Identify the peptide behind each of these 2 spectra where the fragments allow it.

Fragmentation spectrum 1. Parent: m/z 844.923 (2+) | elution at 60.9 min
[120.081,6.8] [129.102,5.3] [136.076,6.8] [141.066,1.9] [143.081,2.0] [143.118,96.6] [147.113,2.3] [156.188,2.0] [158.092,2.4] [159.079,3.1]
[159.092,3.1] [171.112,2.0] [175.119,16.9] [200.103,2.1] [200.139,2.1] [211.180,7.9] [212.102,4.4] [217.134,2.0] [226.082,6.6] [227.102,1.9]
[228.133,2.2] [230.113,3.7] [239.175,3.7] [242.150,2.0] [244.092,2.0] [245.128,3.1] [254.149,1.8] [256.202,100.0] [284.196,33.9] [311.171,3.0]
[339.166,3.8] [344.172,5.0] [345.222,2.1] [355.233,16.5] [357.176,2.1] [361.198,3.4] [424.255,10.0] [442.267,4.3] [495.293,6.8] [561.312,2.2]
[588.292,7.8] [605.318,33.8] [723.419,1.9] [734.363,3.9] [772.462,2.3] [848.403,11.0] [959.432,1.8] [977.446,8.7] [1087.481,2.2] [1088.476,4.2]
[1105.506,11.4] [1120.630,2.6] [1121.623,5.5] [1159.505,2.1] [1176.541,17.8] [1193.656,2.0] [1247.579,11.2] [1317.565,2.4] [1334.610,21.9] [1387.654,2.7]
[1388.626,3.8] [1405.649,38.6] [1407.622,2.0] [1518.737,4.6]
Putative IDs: {"[+57.0215]-LLASAAQENEPFWR": "likely"}
Ions assigned: 175.12 [y1], 361.20 [y2], 605.32 [y4], 734.36 [y5], 848.40 [y6], 977.45 [y7], 1105.51 [y8], 1176.54 [y9], 1247.58 [y10], 1334.61 [y11], 1405.65 [y12], 1518.74 [y13], 171.11 [b1], 284.20 [b2], 355.23 [b3], 442.27 [b4], 158.09 [y1-NH3], 344.17 [y2-NH3], 588.29 [y4-NH3], 959.43 [y7-H2O], 1088.48 [y8-NH3], 1159.51 [y9-NH3], 1388.63 [y12-NH3], 424.26 [b4-H2O], 495.29 [b5-H2O], 143.12 [a1], 256.20 [a2], 143.08 [int AA], 200.10 [int AQ], 212.10 [int ASA-H2O], 217.13 [int PF-CO], 226.08 [int EN-H2O], 227.10 [int EP], 230.11 [int ASA], 244.09 [int EN], 245.13 [int PF], 120.08 [F immonium], 159.09 [W immonium]

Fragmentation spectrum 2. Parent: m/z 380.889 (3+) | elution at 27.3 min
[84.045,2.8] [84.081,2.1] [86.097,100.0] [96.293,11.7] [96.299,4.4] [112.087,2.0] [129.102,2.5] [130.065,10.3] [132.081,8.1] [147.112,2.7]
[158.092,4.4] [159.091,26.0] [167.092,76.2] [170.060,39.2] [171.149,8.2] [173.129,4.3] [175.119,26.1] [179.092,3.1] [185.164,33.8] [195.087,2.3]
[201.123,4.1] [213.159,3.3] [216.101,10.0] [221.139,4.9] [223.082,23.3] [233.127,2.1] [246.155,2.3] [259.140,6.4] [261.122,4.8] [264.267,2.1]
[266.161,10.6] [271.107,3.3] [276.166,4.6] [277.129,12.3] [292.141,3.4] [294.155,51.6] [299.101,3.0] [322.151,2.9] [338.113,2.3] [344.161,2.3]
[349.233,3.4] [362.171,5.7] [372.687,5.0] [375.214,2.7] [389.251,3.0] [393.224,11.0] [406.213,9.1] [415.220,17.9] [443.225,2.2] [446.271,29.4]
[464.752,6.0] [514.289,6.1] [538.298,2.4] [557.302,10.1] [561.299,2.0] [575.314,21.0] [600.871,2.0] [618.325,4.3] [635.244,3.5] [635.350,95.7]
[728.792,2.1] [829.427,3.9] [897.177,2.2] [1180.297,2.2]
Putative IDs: {"LVVH[+57.0215]PYTVR": "likely", "LVVH[+57.0215]PYVTR": "unlikely"}
Ions assigned (top candidate): 175.12 [y1], 538.30 [y4], 635.35 [y5], 829.43 [y6], 415.22 [y6²⁺], 464.75 [y7²⁺], 514.29 [y8²⁺], 213.16 [b2], 158.09 [y1-NH3], 618.33 [y5-NH3], 406.21 [y6-H2O²⁺], 185.16 [a2], 375.21 [parent-NH3³⁺], 173.13 [int TV-CO], 201.12 [int TV], 233.13 [int PY-CO], 261.12 [int PY], 266.16 [int VH[+57.0215]-CO], 292.14 [int H[+57.0215]P], 294.16 [int VH[+57.0215]], 344.16 [int PYT-H2O], 362.17 [int PYT], 393.22 [int VVH[+57.0215]], 86.10 [L/I immonium], 112.09 [R-NH3 immonium]

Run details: Organism of origin: Escherichia coli. The peptides result from digestion with trypsin. Measured on Q Exactive (HCD).